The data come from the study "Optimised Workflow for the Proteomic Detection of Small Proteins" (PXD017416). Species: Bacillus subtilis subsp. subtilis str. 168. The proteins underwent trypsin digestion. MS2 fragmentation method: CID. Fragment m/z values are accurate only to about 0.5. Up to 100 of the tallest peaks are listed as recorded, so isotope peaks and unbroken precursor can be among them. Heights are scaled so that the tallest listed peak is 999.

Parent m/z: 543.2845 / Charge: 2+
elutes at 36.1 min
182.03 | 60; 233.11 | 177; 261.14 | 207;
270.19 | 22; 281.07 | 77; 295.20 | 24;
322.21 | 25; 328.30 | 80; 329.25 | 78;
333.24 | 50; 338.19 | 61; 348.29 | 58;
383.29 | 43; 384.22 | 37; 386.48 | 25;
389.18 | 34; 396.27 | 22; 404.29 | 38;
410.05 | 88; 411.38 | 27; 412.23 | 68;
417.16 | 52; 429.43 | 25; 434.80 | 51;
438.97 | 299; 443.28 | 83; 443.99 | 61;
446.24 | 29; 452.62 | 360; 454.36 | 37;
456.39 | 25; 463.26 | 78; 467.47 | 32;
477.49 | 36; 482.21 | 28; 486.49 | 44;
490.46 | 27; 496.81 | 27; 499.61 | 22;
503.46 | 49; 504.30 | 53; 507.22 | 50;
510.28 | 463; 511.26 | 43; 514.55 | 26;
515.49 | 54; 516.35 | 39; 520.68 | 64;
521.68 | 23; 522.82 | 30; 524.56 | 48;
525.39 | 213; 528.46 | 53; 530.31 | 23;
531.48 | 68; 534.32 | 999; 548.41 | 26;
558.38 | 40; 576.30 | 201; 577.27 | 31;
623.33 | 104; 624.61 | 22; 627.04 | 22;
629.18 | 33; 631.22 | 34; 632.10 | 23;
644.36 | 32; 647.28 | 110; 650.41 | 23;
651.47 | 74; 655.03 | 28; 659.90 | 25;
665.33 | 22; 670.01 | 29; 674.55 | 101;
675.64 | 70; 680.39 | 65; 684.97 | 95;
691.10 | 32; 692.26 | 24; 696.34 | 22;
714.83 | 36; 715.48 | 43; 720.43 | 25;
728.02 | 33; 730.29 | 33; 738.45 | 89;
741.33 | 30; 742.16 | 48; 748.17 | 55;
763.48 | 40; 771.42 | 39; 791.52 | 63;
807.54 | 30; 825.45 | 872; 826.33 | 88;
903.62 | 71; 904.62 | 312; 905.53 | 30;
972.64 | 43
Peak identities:
182.03,y1 +Y
338.19,y2 +R
510.28,y4 +AT
623.33,y5 +I
738.45,y6 +D
825.45,y7 +S
261.14,b2 +LF
348.29,b3 +S
463.26,b4 +D
576.30,b5 +I
647.28,b6 +A
904.62,b8 +TR
452.62,b8++
558.38,b5-H2O
233.11,a2
534.32,precursor-H2O++
511.26,y4 isotope
577.27,b5 isotope
826.33,y7 isotope
905.53,b8 isotope
Shortlist:
1. LFSDIATRY [0.99]
Calculated mass: 1084.5553 Da
Precursor error: -0.8 ppm
Explained intensity: 54%
Observed mass: 1084.554 Da
Residues the ladder does not order: L1-F2